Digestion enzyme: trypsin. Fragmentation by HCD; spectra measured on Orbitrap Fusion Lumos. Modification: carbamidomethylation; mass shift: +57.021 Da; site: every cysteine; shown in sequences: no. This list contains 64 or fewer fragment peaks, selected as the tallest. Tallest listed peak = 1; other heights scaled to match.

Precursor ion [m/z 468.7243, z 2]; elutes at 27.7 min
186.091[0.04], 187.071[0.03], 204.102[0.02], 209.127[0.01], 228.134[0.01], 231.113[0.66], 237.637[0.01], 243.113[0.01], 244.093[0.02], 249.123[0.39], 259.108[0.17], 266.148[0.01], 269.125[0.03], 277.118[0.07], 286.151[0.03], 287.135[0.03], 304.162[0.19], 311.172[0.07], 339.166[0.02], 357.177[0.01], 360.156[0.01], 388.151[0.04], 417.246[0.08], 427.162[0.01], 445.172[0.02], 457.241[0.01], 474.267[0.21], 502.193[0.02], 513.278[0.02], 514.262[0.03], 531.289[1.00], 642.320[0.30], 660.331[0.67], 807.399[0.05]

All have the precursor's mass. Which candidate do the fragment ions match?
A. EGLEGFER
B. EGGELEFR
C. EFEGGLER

Option C. Matches (b and y ions) = 3 for A, 3 for B and 9 for C.

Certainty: 0.99
Ion assignments: 187.071 internal-EG, 228.134 internal-GGL, 237.637 y4++, 244.093 internal-EGG, 249.123 a2, 259.108 b2-H2O, 266.148 y5++, 277.118 b2, 286.151 y2-H2O, 287.135 y2-NH3, 304.162 y2, 357.177 internal-EGGL, 388.151 b3-H2O, 417.246 y3, 445.172 b4-H2O, 457.241 y4-NH3, 474.267 y4, 502.193 b5-H2O, 513.278 y5-H2O, 514.262 y5-NH3, 531.289 y5, 642.320 y6-H2O, 660.331 y6, 807.399 y7